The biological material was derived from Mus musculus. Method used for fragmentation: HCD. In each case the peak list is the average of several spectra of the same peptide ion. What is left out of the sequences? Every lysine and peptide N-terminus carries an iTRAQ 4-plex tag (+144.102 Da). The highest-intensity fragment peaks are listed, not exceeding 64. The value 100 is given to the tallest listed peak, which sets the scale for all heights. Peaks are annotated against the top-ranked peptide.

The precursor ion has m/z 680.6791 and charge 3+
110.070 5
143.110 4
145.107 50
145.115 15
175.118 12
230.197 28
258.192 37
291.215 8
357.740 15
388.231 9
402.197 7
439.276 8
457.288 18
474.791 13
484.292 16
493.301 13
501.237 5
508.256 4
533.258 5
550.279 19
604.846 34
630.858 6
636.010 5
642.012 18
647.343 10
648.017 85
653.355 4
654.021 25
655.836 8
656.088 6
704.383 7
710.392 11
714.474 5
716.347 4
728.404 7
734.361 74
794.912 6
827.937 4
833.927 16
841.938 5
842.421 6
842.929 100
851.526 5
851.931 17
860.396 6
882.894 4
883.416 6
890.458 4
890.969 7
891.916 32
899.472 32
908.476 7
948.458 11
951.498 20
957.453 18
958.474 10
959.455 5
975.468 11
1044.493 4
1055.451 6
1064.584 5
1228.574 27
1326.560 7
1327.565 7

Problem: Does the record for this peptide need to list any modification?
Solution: Reportable modification: yes; phosphorylation on S10.

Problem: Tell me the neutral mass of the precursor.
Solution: Take the m/z, subtract 1.00728, multiply what remains by 3, and you get 2039.015 Da.

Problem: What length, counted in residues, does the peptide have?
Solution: Its length is 16 residues.

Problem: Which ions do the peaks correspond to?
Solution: 175.118 -> y1; 550.279 -> y4; 734.361 -> y6; 1326.560 -> y12; 891.916 -> y15(2+); 258.192 -> b1; 714.474 -> b4; 357.740 -> b4(2+); 493.301 -> b7(2+); 533.258 -> y4-17; 716.347 -> y6-18; 402.197 -> y7-98(2+); 860.396 -> y8-98; 957.453 -> y9-98; 1044.493 -> y10-98; 1228.574 -> y12-98; 842.929 -> y15-98(2+); 883.416 -> y15-17(2+); 484.292 -> b7-18(2+); 604.846 -> b10-98(2+); 230.197 -> a1; 648.017 -> precursor-98(3+); 439.276 -> int. PSK-18; 457.288 -> int. PSK; 728.404 -> int. PSKPSS; 145.107 -> intact tag; 1327.565 -> y12 iso1

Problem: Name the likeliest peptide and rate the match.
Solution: {"LPSKPSSPGS[Phospho]PSPMFR": 0.95}

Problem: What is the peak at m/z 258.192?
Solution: m/z 258.192 is labelled b1, which refers to the first residue (L), charge 1+.

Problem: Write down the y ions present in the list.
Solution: y1, y4, y6, y12 and y15.

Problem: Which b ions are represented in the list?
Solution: b1, b4 and b7.